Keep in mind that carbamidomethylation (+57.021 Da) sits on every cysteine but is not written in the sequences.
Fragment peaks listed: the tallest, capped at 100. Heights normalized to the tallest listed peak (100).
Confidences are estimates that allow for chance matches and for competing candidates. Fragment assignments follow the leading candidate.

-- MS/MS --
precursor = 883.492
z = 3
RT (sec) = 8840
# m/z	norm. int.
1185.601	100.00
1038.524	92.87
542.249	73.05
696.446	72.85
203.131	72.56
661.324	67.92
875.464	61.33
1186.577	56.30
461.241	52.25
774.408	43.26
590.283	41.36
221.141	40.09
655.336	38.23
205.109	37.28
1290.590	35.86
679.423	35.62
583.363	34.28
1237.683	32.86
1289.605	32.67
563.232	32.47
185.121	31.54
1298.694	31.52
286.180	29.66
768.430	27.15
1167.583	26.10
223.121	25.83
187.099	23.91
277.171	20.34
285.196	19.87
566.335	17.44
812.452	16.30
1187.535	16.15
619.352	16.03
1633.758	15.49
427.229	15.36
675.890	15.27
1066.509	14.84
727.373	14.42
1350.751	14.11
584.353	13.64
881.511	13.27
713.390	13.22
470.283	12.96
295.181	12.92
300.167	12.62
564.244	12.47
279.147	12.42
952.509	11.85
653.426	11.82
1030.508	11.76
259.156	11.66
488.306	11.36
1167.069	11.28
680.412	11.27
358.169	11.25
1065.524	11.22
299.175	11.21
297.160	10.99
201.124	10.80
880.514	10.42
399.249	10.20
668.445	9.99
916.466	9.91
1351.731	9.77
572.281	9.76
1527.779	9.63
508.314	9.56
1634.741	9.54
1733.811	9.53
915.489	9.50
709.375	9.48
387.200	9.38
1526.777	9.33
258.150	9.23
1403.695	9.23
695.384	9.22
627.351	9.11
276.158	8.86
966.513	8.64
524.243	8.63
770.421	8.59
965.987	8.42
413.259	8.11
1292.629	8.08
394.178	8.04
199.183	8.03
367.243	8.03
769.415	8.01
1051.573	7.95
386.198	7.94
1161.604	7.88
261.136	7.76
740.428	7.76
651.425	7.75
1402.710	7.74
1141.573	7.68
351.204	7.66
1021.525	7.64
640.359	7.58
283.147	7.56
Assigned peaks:
y2 +EK 276.158
y4 +GQ 461.241
y5 +E 590.283
y6 +A 661.324
y7 +I 774.408
y8 +T 875.464
y9 +Y 1038.524
y10 +F 1185.601
y11 +L 1298.694
y13 +DL 1526.777
b2 +IK[Carbamyl] 285.196
b3 +Q 413.259
b4 +G 470.283
b5 +L 583.363
b6 +L 696.446
b11 1237.683
b11(2+) 619.352
b12(2+) +L 675.890
y2-18 258.150
y5-18 572.281
y10-18 1167.583
b5-17 566.335
b6-17 679.423
b9-18(2+) 488.306
internal TIA 286.180
internal QGL 299.175
internal PSLED 542.249
internal PSLEDL 655.336
y13 13C 1527.779
Proposed sequence: IK[Carbamyl]QGLLPSLEDLLFYTIAEGQEK (0.85) / something unlisted (0.15)
Modifications: carbamylation on K2; Chemical formula: C121H194N28O38; Intensity explained: 49%; Bond coverage: 16 of 22; Protein match: Glutaminase kidney isoform, mitochondrial (GLS, O94925); Residues: 131-153; Protein's organism: Homo sapiens; Observed mass: 2647.454 Da; Order taken from the database: I1-K2, P7-E10, G20-Q21, E22-K23

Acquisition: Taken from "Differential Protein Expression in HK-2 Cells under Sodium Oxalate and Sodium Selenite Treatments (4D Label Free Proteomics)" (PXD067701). Source species: Homo sapiens. The sample: strain: HK-2; material: cells; treatment: sodium oxalate. The digestion used trypsin. These are HCD spectra acquired on Q Exactive.